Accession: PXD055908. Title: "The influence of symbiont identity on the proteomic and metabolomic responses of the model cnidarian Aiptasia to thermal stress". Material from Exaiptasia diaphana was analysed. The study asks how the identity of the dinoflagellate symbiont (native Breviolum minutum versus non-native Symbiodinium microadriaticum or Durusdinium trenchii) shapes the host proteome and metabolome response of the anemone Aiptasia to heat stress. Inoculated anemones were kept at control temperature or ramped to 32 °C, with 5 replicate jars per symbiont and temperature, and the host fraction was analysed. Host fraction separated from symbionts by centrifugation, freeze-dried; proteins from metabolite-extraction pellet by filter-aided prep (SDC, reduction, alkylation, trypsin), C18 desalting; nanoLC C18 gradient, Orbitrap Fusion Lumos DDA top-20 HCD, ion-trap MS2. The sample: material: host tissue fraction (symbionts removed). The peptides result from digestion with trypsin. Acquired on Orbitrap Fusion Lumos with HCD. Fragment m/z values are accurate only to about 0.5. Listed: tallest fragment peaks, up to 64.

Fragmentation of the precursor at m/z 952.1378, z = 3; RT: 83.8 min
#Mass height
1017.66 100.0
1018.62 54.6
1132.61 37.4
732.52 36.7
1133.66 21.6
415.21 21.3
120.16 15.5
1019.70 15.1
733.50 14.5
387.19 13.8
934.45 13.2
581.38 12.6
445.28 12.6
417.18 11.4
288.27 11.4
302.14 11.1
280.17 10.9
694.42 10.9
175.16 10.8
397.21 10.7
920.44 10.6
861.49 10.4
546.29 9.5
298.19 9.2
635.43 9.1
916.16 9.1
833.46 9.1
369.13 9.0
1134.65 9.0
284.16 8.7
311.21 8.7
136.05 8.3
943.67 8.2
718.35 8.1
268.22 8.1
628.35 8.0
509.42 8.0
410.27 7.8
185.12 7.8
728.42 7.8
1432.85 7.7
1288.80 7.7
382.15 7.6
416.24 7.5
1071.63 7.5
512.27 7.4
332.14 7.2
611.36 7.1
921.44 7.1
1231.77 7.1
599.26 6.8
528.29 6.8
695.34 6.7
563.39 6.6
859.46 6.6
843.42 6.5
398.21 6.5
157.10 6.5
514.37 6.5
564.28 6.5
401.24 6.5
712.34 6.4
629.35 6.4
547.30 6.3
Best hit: C[Pyro-carbamidomethyl]GTLPSLFTTVDFGSGVDPSTPFSILR
Confidence: 0.70
Neutral mass: 2853.392 Da
Identified fragments: 175.16 (y1 +R), 288.27 (y2 +L), 401.24 (y3 +I), 635.43 (y5 +FS), 732.52 (y6 +P), 833.46 (y7 +T), 920.44 (y8 +S), 1017.66 (y9 +P), 509.42 (y9++), 1132.61 (y10 +D), 1231.77 (y11 +V), 1288.80 (y12 +G), 1432.85 (y14 +GS), 302.14 (b3 +C[Pyro-carbamidomethyl]GT), 415.21 (b4 +L), 512.27 (b5 +P), 599.26 (b6 +S), 712.34 (b7 +L), 859.46 (b8 +F), 157.10 (y1-H2O), 284.16 (b3-H2O), 397.21 (b4-H2O), 694.42 (b7-H2O), 387.19 (a4), 120.16 (imm F), 416.24 (b4 isotope), 733.50 (y6 isotope), 921.44 (y8 isotope), 1018.62 (y9 isotope), 1133.66 (y10 isotope)